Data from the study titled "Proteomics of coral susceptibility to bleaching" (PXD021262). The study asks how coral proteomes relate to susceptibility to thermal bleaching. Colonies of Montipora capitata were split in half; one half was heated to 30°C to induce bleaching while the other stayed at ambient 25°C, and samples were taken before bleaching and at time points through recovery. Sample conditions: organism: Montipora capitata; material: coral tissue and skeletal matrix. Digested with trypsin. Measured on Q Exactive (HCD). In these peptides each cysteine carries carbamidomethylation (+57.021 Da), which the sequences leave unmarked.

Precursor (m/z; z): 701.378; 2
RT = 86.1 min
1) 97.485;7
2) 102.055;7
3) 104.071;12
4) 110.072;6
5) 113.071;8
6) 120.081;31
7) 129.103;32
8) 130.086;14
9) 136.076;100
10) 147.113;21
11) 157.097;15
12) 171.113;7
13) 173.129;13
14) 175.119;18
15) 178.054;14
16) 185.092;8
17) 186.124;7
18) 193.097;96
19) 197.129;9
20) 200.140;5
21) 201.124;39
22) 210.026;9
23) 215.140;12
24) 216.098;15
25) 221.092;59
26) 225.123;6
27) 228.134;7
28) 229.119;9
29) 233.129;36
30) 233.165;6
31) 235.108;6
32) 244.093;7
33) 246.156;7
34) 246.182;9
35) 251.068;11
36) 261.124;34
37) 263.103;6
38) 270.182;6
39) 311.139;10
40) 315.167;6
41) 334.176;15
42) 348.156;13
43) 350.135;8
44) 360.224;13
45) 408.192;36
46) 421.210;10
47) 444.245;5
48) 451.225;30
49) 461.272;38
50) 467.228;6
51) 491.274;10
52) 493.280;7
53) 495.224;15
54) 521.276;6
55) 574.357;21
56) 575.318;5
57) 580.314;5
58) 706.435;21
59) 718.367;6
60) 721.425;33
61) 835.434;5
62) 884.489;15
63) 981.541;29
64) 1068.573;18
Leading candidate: GYISPYFITNVK
Match probability: 0.99
Modified residues: none | Molecular formula: C68H100N14O18 | Matched intensity: 76% | Bond coverage: 10 of 11 | Observed mass: 1400.741 Da | Order taken from the database: G1-Y2
Matched peaks:
147.11 y_1
246.18 y_2
360.22 y_3
461.27 y_4
574.36 y_5
721.43 y_6
884.49 y_7
981.54 y_8
491.27 y_8++
1068.57 y_9
221.09 b_2
334.18 b_3
421.21 b_4
129.10 y_1-H2O
130.09 y_1-NH3
444.25 y_4-NH3
193.10 a_2
157.10 internal SP-CO
173.13 internal IS-CO
185.09 internal SP
197.13 internal IT-H2O
201.12 internal IS
215.14 internal IT
216.10 internal TN
233.13 internal PY-CO
261.12 internal PY
311.14 internal YF
315.17 internal TNV
348.16 internal SPY
408.19 internal PYF
495.22 internal SPYF
521.28 internal PYFI
120.08 imm(F)
136.08 imm(Y)